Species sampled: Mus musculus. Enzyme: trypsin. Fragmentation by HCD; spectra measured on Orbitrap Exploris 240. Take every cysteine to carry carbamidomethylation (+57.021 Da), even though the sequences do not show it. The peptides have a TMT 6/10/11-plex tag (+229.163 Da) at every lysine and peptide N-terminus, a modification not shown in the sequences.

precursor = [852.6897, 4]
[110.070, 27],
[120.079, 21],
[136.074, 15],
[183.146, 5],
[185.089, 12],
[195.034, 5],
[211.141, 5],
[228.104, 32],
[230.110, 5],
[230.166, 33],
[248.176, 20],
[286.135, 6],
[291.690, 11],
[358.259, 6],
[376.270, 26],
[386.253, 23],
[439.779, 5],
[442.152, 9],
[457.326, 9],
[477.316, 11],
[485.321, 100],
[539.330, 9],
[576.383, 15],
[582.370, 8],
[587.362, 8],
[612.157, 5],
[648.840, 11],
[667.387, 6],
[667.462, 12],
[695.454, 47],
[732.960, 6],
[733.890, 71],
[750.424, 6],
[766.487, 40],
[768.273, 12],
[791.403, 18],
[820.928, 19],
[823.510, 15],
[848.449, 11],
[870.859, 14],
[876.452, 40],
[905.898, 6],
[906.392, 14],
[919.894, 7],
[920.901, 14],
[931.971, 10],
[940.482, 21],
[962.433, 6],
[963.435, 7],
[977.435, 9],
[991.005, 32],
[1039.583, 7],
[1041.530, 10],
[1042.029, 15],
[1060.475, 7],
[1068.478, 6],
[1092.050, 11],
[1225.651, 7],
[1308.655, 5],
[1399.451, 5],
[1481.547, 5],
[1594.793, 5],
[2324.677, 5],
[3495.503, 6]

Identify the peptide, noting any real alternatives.
1. GVVPLAGTDGETTTQGLDGLLERCAQYK (prob. 0.99)

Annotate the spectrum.
376.270 = y1, 539.330 = y2, 667.387 = y3, 648.840 = y8^2, 733.890 = y10^2, 791.403 = y11^2, 876.452 = y13^2, 940.482 = y14^2, 991.005 = y15^2, 1041.530 = y16^2, 1092.050 = y17^2, 386.253 = b2, 485.321 = b3, 582.370 = b4, 695.454 = b5, 766.487 = b6, 823.510 = b7, 1039.583 = b9, 1225.651 = b11, 931.971 = y14-NH3^2, 358.259 = a2, 457.326 = a3, 667.462 = a5, 183.146 = int. PL-CO, 211.141 = int. PL, 230.110 = int. TQ, 286.135 = int. GLD, 136.074 = imm Y, 230.166 = cleaved tag, 1042.029 = y16^2+i

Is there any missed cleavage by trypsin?
1, on the C-terminal side of R23.

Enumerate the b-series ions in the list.
b2, b3, b4, b5, b6, b7, b9 and b11.

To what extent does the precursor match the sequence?
The theoretical m/z is 852.7025, which gives an error of -15.0 ppm.